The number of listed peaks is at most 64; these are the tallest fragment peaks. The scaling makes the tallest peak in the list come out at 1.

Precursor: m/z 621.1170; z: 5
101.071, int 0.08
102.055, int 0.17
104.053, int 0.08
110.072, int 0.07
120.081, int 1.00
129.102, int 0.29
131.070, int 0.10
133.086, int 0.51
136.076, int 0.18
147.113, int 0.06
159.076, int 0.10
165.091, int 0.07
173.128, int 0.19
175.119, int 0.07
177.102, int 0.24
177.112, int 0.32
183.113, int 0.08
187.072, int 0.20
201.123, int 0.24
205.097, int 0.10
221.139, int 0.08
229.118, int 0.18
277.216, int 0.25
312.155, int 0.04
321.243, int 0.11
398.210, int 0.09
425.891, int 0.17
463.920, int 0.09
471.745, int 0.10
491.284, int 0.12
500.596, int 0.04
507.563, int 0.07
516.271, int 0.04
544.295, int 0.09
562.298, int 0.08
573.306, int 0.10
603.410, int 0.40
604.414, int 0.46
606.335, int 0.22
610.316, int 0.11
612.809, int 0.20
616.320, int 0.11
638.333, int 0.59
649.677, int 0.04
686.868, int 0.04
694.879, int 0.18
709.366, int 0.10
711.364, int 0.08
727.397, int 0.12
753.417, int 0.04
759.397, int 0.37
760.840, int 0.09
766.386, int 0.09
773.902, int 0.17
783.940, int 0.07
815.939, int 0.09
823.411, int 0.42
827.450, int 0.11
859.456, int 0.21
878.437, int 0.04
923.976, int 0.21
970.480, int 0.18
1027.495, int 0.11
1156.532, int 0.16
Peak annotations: y1 (175.119), y10++ (638.333), y10+++ (425.891), y11++ (694.879), y12++ (759.397), y13++ (815.939), y13+++ (544.295), y14++ (859.456), y14+++ (573.306), y15++ (923.976), y15+++ (616.320), y18+++ (711.364), b4 (562.298), b5 (709.366), b6 (766.386), b7 (823.411), b8 (970.480), b9 (1027.495), y10-CH4SO++ (606.335), y12-CH4SO++ (727.397), y13-CH4SO++ (783.940), int GE-CO (159.076), int SI-CO (173.128), int FG-CO (177.102), int SI-H2O (183.113), int GE (187.072), int SI (201.123), int FG (205.097), int EV (229.118), imm E (102.055), imm M (104.053), imm F (120.081), imm Y (136.076)
Shortlist: {"IREYFGGFGEVESIELPM[Oxidation]DNKTNKRR": "99%"}
Formula: C135H213N39O43S
Monoisotopic mass: 3100.5400 Da
Matched intensity: 59%
Species: Homo sapiens

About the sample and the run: The sample analysed here came from Homo sapiens. Experimental condition: strain: K562; material: nuclear fraction; extract: total protein; method: nanoLC-MS/MS Q Exactive Plus, data-dependent; fraction: unfractionated. Protein digestion was performed with trypsin. Fragmentation: HCD.